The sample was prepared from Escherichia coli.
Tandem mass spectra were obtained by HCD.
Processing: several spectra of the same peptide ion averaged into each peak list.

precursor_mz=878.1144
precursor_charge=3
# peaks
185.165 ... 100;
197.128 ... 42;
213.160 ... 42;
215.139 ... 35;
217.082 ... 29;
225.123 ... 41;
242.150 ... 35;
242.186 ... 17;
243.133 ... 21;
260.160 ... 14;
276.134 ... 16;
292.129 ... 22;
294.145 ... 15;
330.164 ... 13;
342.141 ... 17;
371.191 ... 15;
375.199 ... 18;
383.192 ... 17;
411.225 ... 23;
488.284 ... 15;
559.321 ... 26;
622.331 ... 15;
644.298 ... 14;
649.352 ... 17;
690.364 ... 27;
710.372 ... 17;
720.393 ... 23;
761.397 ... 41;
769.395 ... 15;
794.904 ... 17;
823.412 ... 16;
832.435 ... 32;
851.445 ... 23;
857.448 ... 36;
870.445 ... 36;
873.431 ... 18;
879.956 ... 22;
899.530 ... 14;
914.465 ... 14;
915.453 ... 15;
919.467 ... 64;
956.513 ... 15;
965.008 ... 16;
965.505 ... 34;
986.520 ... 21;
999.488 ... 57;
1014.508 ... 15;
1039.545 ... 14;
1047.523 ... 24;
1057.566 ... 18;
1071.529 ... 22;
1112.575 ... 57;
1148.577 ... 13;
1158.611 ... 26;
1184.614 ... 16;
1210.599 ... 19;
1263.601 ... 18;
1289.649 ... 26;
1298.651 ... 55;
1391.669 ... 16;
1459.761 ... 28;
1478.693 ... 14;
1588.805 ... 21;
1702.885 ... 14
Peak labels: 185.17 is a2+, 213.16 is b2+, 649.35 is y6+, 720.39 is y7+, 857.45 is y8+, 873.43 is b8+, 956.51 is y9+, 965.51 is y18++, 986.52 is b9+, 1039.55 is y10-H2O+, 1057.57 is y10+, 1210.60 is y22++
Call: VINDNFGIIEGLM(ox)T(ac)TVHATTATQK
Est. probability: 0.90
Mods: oxidation on M13 and acetylation on T14; Chemical formula: C114H186N30O39S; Intensity explained: 22%; Bond coverage: 9 of 23; From protein: Glyceraldehyde-3-phosphate dehydrogenase A (gapA, P0A9B2); Position in protein: 161-184; Protein's organism: Escherichia coli